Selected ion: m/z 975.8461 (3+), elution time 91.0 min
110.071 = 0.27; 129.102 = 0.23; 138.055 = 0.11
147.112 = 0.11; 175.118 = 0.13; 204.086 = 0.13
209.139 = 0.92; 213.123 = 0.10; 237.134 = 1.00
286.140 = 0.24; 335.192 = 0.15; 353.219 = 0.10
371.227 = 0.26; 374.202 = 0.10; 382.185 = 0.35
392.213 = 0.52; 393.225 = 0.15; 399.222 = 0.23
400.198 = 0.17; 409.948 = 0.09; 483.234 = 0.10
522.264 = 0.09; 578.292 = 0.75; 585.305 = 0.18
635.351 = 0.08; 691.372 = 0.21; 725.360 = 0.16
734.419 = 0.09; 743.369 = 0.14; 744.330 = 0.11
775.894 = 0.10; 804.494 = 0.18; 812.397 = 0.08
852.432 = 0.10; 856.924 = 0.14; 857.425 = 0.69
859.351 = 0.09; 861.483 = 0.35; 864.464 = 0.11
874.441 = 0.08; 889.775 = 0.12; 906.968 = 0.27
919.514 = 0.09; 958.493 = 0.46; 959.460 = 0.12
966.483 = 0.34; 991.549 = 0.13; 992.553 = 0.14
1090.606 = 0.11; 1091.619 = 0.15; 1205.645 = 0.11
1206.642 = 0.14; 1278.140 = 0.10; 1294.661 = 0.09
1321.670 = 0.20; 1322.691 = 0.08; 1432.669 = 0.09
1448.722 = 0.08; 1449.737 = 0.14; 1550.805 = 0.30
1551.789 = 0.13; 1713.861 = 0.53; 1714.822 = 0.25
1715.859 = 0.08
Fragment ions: 110.071 = H immonium; 129.102 = y1-H2O; 147.112 = y1; 353.219 = b3-H2O; 371.227 = b3; 804.494 = y7; 852.432 = y24+++; 874.441 = b16++; 919.514 = y8; 1278.140 = y24++
Matches:
#1 KIEPELTGKDPVSTHDASTN(+0.98)GLINFIK (tentative, 55%)

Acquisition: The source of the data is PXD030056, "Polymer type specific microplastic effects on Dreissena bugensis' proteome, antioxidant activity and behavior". The sample material stems from Dreissena rostriformis bugensis. Sample details: material: digestive gland. Digestion was done with trypsin. What were the spectra measured on? Q Exactive HF-X.